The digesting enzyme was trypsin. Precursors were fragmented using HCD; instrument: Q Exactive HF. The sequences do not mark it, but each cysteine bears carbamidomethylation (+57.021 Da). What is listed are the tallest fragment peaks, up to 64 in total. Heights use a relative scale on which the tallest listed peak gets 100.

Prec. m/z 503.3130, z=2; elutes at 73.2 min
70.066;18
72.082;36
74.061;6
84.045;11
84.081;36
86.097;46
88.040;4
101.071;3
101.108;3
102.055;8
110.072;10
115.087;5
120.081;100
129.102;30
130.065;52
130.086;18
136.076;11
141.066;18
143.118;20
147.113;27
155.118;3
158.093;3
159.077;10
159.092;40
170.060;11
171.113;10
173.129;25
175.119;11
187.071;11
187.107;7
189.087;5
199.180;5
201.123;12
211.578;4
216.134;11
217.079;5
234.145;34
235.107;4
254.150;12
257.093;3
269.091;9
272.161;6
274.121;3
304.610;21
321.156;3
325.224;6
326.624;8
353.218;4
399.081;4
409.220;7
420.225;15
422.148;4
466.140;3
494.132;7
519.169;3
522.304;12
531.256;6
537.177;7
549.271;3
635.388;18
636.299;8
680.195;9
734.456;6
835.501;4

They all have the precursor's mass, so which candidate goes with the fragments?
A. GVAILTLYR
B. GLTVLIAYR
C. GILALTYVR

Option B, GLTVLIAYR. How many b and y ions match? 1 for A, 8 for B and 3 for C.

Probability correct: 99%
Fragment matches:
- 86.097: imm(L/I)
- 72.082: imm(V)
- 143.118: a2
- 635.388: y5
- 254.150: b3-H2O
- 522.304: y4
- 175.119: y1
- 136.076: imm(Y)
- 171.113: b2
- 409.220: y3
- 734.456: y6
- 74.061: imm(T)
- 272.161: b3
- 835.501: y7
- 353.218: b4-H2O
- 158.093: y1-NH3
- 321.156: y2-NH3